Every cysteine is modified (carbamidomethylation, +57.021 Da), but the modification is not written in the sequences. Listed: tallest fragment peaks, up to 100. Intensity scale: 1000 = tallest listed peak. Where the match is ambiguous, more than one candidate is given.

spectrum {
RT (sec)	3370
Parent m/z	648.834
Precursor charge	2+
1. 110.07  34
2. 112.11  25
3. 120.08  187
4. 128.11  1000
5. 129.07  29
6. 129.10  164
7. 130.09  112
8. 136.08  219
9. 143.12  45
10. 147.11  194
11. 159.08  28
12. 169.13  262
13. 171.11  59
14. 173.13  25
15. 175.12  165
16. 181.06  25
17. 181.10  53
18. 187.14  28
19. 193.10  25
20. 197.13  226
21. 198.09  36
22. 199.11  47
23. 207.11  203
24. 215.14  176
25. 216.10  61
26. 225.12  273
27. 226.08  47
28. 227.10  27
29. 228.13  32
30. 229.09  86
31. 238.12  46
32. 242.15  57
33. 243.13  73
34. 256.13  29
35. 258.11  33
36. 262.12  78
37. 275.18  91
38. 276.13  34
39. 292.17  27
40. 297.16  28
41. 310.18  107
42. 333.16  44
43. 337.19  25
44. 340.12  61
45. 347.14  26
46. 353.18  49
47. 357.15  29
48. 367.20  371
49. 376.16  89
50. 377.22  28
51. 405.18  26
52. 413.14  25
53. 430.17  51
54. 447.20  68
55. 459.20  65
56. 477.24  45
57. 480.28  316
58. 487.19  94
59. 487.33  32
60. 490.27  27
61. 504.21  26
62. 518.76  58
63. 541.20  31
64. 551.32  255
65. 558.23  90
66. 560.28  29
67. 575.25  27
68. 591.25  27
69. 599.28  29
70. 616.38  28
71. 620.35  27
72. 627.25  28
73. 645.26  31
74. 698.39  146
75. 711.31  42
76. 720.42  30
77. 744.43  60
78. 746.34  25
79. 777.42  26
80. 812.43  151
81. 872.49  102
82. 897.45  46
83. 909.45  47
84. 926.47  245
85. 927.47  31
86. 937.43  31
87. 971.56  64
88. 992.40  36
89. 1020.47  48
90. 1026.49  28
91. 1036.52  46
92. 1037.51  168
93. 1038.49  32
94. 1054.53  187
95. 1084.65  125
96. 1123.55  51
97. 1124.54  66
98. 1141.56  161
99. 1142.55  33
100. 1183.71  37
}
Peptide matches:
* (+42.01)-LSQNNFALGYK (99%)
Chemical formula: C59H89N15O18
Share of listed intensity explained: 63%
Bonds covered: 10 of 10
Protein match: Non-selective voltage-gated ion channel VDAC3 (VDAC3, Q9Y277)
Ion assignments:
  128.11 a_1
  367.20 y_3
  480.28 y_4
  225.12 b_2-H2O
  551.32 y_5
  926.47 y_8
  136.08 immonium Y
  147.11 y_1
  120.08 immonium F
  1054.53 y_9
  215.14 a_2
  1037.51 y_9-NH3
  129.10 y_1-H2O
  1141.56 y_10
  812.43 y_7
  698.39 y_6
  130.09 y_1-NH3
  310.18 y_2
  376.16 internal NNF
  229.09 internal NN
  262.12 internal NF
  243.13 b_2
  447.20 internal NNFA
  1124.54 y_10-NH3
  216.10 internal SQ
  171.11 internal LG
  242.15 internal ALG
  1123.55 y_10-H2O
  353.18 b_3-H2O
  909.45 y_8-NH3
  143.12 internal LG-CO
  333.16 internal NFA
  198.09 internal SQ-H2O
  599.28 b_5
  357.15 internal QNN
  292.17 y_2-H2O
  746.34 b_6

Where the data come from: The origin of the sample is Homo sapiens. The sample: clinical group: histologically normal; time: adult; material: heart; extract: SDS-PAGE gel protein fractionation; method: gel fractionation, LTQ Orbitrap Elite; fraction: 16. Proteins were digested with trypsin. Dissociation method: HCD.